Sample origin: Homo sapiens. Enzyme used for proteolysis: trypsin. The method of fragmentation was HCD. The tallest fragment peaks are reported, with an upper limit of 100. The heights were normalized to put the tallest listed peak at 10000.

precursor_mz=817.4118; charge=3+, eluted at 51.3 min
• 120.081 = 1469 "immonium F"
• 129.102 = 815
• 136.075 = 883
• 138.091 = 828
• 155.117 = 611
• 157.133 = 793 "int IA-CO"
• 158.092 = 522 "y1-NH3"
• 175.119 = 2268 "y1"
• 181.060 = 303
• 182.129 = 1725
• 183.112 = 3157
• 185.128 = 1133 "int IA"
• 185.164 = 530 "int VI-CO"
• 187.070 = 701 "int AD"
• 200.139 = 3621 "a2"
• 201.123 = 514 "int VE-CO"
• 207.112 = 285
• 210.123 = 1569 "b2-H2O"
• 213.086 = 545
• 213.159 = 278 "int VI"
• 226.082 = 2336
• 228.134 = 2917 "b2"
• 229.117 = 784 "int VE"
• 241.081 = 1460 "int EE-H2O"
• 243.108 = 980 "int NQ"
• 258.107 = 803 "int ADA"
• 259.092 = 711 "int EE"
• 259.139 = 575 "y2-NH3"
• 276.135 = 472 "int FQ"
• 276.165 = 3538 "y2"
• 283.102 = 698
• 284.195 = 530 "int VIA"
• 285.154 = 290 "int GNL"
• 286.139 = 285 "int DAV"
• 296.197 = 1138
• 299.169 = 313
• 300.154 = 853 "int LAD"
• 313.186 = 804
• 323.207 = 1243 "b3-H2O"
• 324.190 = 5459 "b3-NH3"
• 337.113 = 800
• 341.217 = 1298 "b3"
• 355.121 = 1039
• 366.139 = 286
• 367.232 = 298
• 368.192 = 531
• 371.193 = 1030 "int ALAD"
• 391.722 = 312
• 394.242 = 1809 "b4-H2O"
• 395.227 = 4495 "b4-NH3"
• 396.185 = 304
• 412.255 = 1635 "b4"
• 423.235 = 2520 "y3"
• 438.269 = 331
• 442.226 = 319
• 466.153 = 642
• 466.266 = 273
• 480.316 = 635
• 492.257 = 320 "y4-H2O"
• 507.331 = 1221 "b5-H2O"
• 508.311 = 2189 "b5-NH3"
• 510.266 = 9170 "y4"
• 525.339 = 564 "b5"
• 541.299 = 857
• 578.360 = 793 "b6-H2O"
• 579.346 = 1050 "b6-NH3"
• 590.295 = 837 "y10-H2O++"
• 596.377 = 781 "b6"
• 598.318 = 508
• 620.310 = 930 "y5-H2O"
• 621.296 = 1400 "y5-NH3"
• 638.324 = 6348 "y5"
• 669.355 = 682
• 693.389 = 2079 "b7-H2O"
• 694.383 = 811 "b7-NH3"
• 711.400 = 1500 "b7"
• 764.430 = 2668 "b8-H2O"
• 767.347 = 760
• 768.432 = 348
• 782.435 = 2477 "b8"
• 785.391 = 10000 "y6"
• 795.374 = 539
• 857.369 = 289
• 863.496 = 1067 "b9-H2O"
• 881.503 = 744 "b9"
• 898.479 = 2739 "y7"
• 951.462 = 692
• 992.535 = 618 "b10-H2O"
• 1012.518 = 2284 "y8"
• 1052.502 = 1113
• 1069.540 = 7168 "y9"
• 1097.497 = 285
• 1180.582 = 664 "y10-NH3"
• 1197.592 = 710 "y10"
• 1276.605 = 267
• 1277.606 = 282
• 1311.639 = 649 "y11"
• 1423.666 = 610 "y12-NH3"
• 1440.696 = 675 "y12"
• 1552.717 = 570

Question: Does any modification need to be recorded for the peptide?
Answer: Nope.

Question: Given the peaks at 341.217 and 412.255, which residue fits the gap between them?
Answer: The residue matching the gap of 71.038 is alanine (A), residue mass 71.037.

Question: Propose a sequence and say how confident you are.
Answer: QVIALADAVEENQGNLFQSFTR
Estimated probability: 0.99

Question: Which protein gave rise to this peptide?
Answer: Protein PTHB1 (BBS9, Q3SYG4), residues 705 to 726.

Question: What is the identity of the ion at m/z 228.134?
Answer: m/z 228.134: b2, the first 2 residues (QV), charge 1+.